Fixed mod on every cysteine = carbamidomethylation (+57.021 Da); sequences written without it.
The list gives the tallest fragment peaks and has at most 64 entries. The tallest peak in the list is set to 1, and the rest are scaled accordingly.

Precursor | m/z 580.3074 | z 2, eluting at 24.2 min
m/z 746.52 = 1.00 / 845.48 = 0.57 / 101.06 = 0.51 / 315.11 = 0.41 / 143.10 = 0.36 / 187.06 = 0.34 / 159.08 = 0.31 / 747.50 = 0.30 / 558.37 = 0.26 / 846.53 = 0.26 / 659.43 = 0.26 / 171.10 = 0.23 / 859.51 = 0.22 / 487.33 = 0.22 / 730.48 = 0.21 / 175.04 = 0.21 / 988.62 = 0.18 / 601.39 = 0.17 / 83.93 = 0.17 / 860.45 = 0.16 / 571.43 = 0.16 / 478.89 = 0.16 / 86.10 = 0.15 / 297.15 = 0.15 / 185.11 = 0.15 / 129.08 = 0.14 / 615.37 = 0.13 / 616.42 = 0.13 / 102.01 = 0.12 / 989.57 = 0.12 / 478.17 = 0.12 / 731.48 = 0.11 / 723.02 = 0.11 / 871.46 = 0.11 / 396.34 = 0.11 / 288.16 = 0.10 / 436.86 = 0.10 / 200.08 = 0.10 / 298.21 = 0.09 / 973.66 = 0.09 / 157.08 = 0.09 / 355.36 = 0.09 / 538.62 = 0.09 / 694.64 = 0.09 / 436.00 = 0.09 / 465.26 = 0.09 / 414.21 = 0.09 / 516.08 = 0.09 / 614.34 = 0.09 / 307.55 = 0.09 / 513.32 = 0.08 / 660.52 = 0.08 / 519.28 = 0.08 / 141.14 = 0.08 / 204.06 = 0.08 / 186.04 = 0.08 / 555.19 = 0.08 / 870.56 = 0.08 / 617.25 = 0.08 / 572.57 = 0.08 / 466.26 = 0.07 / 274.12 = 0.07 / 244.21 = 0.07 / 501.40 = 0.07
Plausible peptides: {"DAQVSTANVVR": 0.99}
PTMs: none
Molecular formula: C47H82N16O18
Explained intensity: 46%
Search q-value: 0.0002
Protein's organism: Toxoplasma gondii
Neutral mass: 1158.600 Da
Fragment matches:
mz,ion
175.04,y_1
274.12,y_2
487.33,y_4
558.37,y_5
659.43,y_6
746.52,y_7
845.48,y_8
973.66,y_9
187.06,b_2
315.11,b_3
414.21,b_4
501.40,b_5
157.08,y_1-H2O
297.15,b_3-H2O
159.08,a_2
571.43,p-H2O 2+
660.52,y_6 M+1
747.50,y_7 M+1
846.53,y_8 M+1

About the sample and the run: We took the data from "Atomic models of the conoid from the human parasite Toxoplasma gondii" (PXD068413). The sample was sourced from Toxoplasma gondii. Enzyme: trypsin. Data acquired on Orbitrap Eclipse. Expect fragment mass errors of up to 0.5 m/z.